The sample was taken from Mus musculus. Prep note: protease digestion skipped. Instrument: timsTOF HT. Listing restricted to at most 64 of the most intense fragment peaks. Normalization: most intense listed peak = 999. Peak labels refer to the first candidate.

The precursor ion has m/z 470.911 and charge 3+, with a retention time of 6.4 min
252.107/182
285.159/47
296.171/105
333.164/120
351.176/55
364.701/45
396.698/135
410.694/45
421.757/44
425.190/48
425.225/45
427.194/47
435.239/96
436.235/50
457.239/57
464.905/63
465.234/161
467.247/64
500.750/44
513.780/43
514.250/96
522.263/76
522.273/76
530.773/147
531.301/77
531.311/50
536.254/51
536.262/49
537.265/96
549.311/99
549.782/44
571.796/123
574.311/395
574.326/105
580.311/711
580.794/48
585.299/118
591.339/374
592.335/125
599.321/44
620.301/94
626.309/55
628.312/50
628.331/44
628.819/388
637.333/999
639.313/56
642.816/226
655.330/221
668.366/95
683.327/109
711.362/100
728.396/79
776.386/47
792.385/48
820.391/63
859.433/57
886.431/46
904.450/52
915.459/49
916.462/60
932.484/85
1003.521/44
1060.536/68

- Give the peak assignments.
  591.339  y4
296.171  y4++
728.396  y5 +H
364.701  y5++
932.484  y7 +GF
1060.536  y8 +Q
530.773  y8++
580.311  y9++ +V
637.333  y10++ +N
425.225  y10+++
252.107  b2 +HN
351.176  b3 +V
536.254  b5 +QG
683.327  b6 +F
820.391  b7 +H
410.694  b7++
574.311  y4-NH3
711.362  y5-NH3
915.459  y7-NH3
522.263  y8-NH3++
571.796  y9-NH3++
628.819  y10-NH3++
333.164  b3-H2O
655.330  a6
792.385  a7
464.905  p-H2O+++
465.234  p-NH3+++

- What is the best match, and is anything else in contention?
  HNVQGFHPYRR
Confidence: 99%